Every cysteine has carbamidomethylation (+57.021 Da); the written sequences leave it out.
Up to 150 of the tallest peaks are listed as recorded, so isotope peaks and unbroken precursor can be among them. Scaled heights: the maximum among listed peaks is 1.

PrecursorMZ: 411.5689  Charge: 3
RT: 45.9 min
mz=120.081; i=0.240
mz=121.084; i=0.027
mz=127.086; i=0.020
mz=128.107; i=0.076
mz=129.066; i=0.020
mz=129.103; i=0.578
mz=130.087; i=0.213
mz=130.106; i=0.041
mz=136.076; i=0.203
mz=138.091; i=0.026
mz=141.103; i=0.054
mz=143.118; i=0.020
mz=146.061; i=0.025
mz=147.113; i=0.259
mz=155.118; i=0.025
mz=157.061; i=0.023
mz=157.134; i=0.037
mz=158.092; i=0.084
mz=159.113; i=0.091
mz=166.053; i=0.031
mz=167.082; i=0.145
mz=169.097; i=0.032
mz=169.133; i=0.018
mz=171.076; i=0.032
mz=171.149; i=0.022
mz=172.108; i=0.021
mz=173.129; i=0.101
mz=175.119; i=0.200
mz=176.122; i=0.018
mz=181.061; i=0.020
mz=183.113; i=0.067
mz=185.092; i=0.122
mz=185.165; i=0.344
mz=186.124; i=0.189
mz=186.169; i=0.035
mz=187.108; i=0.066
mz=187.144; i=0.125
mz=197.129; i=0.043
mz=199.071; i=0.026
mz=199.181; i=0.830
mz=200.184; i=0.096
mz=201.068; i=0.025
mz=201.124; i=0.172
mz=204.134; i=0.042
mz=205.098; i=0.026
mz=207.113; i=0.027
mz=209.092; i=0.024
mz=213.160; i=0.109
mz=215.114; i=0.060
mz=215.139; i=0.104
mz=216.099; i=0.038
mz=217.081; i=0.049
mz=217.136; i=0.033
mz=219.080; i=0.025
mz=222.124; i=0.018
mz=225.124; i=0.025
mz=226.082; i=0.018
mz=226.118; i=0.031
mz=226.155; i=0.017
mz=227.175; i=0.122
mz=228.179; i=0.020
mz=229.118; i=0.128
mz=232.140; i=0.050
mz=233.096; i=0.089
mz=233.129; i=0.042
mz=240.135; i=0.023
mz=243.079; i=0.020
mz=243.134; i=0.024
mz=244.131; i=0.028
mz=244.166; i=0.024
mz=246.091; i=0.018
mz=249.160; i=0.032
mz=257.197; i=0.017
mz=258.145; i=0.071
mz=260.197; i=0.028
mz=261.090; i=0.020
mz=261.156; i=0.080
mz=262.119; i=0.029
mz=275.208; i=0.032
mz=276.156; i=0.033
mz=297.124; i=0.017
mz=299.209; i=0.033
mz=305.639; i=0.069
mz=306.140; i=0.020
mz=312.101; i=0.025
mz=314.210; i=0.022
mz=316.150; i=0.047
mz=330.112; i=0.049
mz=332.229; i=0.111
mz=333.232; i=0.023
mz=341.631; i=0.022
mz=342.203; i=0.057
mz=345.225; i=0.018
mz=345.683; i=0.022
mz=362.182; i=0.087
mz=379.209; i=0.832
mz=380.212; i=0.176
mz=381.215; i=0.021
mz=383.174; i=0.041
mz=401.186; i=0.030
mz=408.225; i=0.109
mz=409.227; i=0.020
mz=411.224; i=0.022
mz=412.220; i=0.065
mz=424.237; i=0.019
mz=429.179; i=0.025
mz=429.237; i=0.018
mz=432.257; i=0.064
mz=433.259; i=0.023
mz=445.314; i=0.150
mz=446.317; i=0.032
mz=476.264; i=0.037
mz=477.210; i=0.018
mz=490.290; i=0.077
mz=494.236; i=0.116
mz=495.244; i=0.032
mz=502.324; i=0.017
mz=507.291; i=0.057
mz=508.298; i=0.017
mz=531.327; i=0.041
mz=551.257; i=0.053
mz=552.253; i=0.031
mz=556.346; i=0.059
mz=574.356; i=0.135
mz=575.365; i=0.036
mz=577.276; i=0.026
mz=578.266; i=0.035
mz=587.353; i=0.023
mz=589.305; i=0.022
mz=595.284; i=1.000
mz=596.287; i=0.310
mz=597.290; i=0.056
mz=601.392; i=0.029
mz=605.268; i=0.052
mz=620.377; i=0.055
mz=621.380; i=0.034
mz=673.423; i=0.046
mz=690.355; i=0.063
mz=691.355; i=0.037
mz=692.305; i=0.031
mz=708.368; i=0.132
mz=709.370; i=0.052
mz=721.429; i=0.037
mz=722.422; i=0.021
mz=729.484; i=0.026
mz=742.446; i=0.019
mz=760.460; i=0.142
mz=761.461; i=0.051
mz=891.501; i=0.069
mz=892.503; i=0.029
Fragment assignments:
| m/z | ion |
|---|---|
| 129.103 | y1-H2O |
| 130.087 | y1-NH3 |
| 130.106 | y1-H2O M+1 |
| 147.113 | y1 |
| 185.165 | a2 |
| 186.169 | a2 M+1 |
| 213.160 | b2 |
| 257.197 | y2-H2O |
| 275.208 | y2 |
| 314.210 | a3 |
| 332.229 | y3 |
| 333.232 | y3 M+1 |
| 342.203 | b3 |
| 445.314 | y4 |
| 446.317 | y4 M+1 |
| 556.346 | y5-H2O |
| 574.356 | y5 |
| 575.365 | y5 M+1 |
| 673.423 | y6 |
| 742.446 | y7-H2O |
| 760.460 | y7 |
| 761.461 | y7 M+1 |
| 891.501 | y8 |
| 892.503 | y8 M+1 |
Possible identities:
- LVEMSVELGKK	0.99
PTMs: none | Formula: C54H97N13O17S | Mass error: +0.2 ppm | Bond coverage: 9 of 10 | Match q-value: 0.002 | Residues the ladder does not order: L1-V2

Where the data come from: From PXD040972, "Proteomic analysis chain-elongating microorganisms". Experimental condition: organism: Clostridium kluyveri-dominated enrichment culture; material: cell pellet; medium: mineral medium. The protein sample was treated with trypsin for digestion. Peptides were fragmented with HCD and the spectra were recorded on Q Exactive.